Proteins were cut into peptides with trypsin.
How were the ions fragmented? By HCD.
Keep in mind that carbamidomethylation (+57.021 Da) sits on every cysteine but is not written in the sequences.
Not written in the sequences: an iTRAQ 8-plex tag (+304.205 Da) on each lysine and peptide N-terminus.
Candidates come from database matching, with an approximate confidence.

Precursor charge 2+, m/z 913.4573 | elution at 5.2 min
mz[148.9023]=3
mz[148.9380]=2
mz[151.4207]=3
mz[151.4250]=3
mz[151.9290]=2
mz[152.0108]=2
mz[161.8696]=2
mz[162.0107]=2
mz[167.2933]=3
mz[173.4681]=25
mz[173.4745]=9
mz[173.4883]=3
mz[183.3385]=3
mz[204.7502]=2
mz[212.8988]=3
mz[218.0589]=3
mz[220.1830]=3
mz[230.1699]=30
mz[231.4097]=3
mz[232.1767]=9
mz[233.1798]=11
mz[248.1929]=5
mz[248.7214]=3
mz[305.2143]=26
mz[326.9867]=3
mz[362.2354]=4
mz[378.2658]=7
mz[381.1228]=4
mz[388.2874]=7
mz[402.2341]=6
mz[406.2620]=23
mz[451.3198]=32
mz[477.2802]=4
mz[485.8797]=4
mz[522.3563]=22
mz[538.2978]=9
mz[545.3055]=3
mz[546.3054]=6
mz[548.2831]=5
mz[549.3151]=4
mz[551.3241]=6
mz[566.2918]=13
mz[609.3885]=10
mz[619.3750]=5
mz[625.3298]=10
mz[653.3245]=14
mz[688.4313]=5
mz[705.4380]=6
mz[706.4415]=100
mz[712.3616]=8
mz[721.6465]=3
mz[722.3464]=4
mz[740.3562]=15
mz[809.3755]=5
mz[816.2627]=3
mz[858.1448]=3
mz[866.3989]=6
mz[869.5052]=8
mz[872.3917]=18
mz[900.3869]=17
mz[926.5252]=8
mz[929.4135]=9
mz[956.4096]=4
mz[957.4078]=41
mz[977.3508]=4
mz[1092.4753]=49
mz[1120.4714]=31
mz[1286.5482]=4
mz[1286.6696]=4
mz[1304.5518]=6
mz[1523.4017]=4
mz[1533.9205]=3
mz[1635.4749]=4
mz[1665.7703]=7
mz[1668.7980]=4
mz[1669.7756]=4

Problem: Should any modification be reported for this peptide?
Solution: No modification to report.

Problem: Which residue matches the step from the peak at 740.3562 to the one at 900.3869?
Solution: Spacing 160.0307 -> cysteine (C) with carbamidomethylation, residue mass 160.0306.

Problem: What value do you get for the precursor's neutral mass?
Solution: (m/z − 1.00728) × 2 = 1824.900 Da.

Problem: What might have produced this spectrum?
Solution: TCSSCGYPSAK (confidence 99%)

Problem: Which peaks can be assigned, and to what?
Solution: 218.0589 [internal CG]; 305.2143 [whole tag]; 378.2658 [a1+]; 381.1228 [internal CGY]; 406.2620 [b1+]; 451.3198 [y1+]; 522.3563 [y2+]; 538.2978 [a2+]; 548.2831 [b2-H2O+]; 566.2918 [b2+]; 609.3885 [y3+]; 625.3298 [a3+]; 653.3245 [b3+]; 688.4313 [y4-H2O+]; 706.4415 [y4+]; 712.3616 [a4+]; 722.3464 [b4-H2O+]; 740.3562 [b4+]; 869.5052 [y5+]; 872.3917 [a5+]; 900.3869 [b5+]; 926.5252 [y6+]; 929.4135 [a6+]; 957.4078 [b6+]; 1092.4753 [a7+]; 1120.4714 [b7+]; 1286.5482 [b9-H2O+]; 1304.5518 [b9+]

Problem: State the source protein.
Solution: Large ribosomal subunit protein eL37B (RPL37B, P51402), residues 33 to 43.

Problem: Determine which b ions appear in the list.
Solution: b1, b2, b3, b4, b5, b6, b7 and b9.

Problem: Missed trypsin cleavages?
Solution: No, none.

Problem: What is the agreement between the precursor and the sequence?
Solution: Theoretical m/z 913.4553; mass error +2.2 ppm.